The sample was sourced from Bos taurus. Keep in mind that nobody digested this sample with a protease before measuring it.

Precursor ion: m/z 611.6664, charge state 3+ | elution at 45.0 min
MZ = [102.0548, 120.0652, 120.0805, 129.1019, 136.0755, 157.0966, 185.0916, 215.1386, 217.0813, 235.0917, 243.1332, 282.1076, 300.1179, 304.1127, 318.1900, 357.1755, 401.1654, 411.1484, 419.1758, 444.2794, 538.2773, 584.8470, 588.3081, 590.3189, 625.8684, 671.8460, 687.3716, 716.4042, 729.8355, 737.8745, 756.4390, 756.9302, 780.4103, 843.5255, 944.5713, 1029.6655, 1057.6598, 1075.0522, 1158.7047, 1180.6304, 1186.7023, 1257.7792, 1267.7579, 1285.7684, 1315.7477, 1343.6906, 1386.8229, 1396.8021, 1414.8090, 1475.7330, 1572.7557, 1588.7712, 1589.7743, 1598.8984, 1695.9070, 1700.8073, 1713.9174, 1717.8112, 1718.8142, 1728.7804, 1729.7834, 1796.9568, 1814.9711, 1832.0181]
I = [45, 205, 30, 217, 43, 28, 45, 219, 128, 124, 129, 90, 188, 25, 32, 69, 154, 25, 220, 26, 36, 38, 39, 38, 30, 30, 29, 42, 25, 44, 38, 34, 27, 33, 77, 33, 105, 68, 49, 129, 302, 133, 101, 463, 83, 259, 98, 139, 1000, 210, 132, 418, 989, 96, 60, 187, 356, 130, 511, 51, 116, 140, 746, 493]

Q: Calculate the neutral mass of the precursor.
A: A neutral mass of 1831.977 Da follows from (m/z − 1.00728) × 3.

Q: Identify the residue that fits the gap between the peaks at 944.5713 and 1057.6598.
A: The difference is 113.0885, which corresponds to leucine or isoleucine (L/I), residue mass 113.0841.

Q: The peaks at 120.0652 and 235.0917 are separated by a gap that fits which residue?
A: A gap of 115.0265 fits aspartate (D), residue mass 115.0269.

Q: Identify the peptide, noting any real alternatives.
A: KTLTGKTITLEVEPSDT - almost certain

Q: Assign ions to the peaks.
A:
- 120.0652: y1
- 235.0917: y2
- 419.1758: y4
- 444.2794: b4
- 843.5255: b8
- 944.5713: b9
- 1057.6598: b10
- 1186.7023: b11
- 1285.7684: b12
- 1414.8090: b13
- 756.4390: b14²⁺
- 1598.8984: b15
- 1713.9174: b16
- 102.0548: y1-H2O
- 217.0813: y2-H2O
- 304.1127: y3-H2O
- 401.1654: y4-H2O
- 584.8470: b11-H2O²⁺
- 1267.7579: b12-H2O
- 1396.8021: b13-H2O
- 1695.9070: b16-H2O
- 1029.6655: a10
- 1158.7047: a11
- 1257.7792: a12
- 1386.8229: a13
- 282.1076: PSD-H2O internal
- 300.1179: PSD internal

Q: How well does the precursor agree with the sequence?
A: The m/z calculates to 611.6666, so the error is -0.3 ppm.